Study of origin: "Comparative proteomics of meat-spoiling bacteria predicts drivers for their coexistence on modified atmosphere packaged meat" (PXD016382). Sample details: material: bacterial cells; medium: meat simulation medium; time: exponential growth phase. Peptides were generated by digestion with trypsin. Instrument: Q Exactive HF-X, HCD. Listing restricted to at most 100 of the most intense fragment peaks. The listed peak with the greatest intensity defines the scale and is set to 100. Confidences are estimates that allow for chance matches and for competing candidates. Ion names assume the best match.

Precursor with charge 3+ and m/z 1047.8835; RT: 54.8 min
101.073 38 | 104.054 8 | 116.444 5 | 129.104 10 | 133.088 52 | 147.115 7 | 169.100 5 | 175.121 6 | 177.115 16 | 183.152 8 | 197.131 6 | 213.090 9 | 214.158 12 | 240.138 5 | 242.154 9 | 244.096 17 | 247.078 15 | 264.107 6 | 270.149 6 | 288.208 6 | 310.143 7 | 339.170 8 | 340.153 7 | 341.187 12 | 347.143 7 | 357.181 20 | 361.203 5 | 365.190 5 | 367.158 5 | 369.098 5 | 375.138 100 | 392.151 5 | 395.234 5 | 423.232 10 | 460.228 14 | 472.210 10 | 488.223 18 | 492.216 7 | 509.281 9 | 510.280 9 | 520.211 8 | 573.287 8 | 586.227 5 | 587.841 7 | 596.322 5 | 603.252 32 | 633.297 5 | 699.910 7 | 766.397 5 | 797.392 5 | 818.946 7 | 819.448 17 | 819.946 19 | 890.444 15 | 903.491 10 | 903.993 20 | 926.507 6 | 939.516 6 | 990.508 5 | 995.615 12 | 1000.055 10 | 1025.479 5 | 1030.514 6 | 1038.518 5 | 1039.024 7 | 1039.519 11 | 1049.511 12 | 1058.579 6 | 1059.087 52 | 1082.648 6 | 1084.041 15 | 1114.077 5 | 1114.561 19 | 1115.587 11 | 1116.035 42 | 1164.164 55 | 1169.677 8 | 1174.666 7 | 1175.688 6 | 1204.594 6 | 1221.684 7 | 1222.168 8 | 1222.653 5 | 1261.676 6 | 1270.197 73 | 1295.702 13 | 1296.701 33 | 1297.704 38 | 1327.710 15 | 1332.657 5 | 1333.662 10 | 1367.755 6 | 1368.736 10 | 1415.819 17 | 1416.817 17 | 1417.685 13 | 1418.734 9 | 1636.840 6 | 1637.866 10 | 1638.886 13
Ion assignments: 101.073 immonium Q; 104.054 immonium M; 129.104 y1-H2O+; 147.115 y1+; 247.078 b2+; 310.143 PDP internal; 347.143 a3+; 357.181 DQI internal; 375.138 b3+; 423.232 PDPI internal; 460.228 a4+; 472.210 DQID internal; 488.223 b4+; 586.227 b5-NH3+; 603.252 b5+; 995.615 y9+; 1025.479 b9+; 1059.087 y19++; 1082.648 y10+; 1164.164 y21++; 1169.677 y11+; 1261.676 y23-NH3++; 1270.197 y23++; 1327.710 y24++
Leading candidate: MDQIDPDPIPQAYFLEVSSPGAERPLKK
Match probability: 90%
Also possible: none close
Mods: none
Calculated monoisotopic mass: 3140.5852 Da
Precursor mass error: +13.8 ppm
Explained intensity: 40%
Cleavages seen: 10 of 27
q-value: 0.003
From protein: Ribosome maturation factor RimP (rimP, A0AAW8R8B8)
Organism: Carnobacterium divergens